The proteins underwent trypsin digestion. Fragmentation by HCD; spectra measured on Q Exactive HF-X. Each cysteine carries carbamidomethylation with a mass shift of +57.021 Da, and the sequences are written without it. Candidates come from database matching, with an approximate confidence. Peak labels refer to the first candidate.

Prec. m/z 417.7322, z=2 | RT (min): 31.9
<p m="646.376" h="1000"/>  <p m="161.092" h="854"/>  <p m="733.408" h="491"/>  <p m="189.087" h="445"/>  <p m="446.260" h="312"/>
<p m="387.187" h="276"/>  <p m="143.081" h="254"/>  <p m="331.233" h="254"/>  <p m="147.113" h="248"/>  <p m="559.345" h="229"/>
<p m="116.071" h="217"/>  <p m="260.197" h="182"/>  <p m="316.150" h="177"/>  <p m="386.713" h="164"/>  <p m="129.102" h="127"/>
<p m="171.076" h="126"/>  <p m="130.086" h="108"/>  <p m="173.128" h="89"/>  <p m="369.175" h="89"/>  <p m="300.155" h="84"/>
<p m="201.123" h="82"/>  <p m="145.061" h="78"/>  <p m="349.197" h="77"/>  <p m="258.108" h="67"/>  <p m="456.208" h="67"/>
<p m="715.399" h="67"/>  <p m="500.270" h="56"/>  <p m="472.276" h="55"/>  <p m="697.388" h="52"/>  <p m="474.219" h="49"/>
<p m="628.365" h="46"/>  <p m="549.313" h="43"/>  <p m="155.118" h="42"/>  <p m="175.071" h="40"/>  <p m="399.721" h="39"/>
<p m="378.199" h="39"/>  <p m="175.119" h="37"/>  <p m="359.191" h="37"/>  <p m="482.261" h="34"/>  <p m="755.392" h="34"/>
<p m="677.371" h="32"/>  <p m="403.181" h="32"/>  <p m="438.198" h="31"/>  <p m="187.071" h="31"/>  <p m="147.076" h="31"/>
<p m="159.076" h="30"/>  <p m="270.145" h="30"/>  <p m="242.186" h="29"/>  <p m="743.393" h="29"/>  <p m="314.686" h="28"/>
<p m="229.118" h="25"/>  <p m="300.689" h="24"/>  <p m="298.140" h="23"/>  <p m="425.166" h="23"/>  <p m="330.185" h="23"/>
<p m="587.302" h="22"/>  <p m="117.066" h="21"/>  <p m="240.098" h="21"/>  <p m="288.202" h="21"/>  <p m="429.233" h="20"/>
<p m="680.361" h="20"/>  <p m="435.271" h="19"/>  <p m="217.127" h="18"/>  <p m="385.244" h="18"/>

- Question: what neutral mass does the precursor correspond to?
  Take the m/z, subtract 1.00728, multiply what remains by 2, and you get 833.450 Da.

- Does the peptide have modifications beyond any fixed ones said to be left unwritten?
  No.

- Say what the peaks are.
  646.38 → y6
161.09 → a2
733.41 → y7
189.09 → b2
446.26 → y4
387.19 → internal-SLDA
331.23 → y3
147.11 → y1
559.35 → y5
260.20 → y2
316.15 → internal-SLD
129.10 → y1-H2O
171.08 → b2-H2O
130.09 → y1-NH3
173.13 → internal-SL-CO
300.16 → internal-LDA
201.12 → internal-SL
258.11 → b3-H2O
715.40 → y7-H2O
628.37 → y6-H2O
175.07 → internal-SS
403.18 → internal-SSLD
187.07 → internal-DA
147.08 → internal-SS-CO
159.08 → internal-DA-CO
242.19 → y2-H2O
314.69 → y6-H2O++
229.12 → internal-LD
298.14 → internal-SLD-H2O
429.23 → y4-NH3

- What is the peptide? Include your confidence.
  TSSLDALK, probability 0.99

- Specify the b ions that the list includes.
  b2.

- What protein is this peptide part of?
  Transaldolase (A0A0F7SQE1), residues 2 to 9.

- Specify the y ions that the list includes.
  y1, y2, y3, y4, y5, y6 and y7.

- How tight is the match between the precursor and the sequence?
  The calculated m/z comes out at 417.7320, for an error of +0.5 ppm.